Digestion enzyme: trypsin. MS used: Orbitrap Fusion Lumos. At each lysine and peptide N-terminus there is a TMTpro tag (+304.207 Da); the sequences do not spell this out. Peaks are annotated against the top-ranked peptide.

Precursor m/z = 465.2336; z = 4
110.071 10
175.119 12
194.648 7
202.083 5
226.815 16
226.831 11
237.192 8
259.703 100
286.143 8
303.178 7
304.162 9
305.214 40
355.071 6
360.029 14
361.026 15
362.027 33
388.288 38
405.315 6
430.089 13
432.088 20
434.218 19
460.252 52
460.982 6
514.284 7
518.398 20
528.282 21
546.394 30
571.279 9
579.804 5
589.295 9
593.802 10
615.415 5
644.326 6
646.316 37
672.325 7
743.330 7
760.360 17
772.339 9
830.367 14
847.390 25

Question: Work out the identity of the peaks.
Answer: 175.119: y1, 303.178: y2, 434.218: y3, 571.279: y4, 286.143: y4^2+, 672.325: y5, 528.282: b6^2+, 593.802: b7^2+, 644.326: b8^2+, 460.982: p-17^4+, 110.071: immonium H, 305.214: cleaved tag

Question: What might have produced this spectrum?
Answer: RHAQEEMTHMQR (almost certain, 99%)